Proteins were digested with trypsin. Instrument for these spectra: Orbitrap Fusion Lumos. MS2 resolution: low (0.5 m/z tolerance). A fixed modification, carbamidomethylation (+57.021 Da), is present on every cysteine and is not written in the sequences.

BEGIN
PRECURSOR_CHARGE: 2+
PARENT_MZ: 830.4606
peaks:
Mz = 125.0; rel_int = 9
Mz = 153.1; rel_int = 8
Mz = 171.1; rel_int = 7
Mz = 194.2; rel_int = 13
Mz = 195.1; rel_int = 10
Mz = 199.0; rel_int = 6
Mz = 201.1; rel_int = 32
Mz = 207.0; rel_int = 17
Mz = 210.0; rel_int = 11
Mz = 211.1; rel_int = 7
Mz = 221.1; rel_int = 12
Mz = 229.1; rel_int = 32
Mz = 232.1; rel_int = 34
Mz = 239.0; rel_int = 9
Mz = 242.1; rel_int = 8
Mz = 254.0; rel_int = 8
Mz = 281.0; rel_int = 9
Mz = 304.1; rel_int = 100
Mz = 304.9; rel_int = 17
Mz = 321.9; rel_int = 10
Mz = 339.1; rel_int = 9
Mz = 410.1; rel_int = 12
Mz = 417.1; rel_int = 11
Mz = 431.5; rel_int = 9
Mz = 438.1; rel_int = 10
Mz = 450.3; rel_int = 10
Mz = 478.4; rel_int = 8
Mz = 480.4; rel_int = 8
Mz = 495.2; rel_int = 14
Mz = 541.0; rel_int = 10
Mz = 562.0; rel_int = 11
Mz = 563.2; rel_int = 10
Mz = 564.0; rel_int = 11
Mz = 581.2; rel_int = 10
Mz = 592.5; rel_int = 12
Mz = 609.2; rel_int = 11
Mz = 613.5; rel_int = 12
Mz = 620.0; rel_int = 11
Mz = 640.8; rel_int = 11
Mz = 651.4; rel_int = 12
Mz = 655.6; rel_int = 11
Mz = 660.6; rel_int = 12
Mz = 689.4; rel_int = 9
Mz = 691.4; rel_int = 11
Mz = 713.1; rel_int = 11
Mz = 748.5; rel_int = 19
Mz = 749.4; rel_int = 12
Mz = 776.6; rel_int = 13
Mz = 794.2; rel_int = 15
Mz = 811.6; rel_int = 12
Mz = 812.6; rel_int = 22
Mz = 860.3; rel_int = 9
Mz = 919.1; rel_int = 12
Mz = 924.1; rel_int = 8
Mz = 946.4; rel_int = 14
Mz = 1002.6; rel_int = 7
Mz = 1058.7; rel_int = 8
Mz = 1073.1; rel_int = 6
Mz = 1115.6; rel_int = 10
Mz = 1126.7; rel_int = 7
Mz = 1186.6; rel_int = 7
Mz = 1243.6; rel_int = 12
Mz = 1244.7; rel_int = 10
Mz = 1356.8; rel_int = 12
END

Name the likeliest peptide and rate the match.
1) VAAPVGPVGPTPTVLPMG: 0.99

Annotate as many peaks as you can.
y3 = 304.1, b9 = 748.5, y2 = 207.0, b6 = 495.2, b11 = 946.4, b15 = 1356.8, b14 = 1243.6, b9 iso1 = 749.4, b7 = 592.5, a5 = 410.1, y4 = 417.1, b8 = 691.4, b5 = 438.1, b14 iso1 = 1244.7, b4 = 339.1, b2-H2O = 153.1, b6-NH3 = 478.4, b3 = 242.1, b2 = 171.1, b13-H2O = 1126.7

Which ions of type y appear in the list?
y2, y3 and y4.

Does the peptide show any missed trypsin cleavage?
No missed sites.

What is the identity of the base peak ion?
m/z 304.1 is due to y3, that is, the last 3 residues (PMG), charge 1+.

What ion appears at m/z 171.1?
You are looking at b2 at m/z 171.1, which corresponds to the first 2 residues (VA), charge 1+.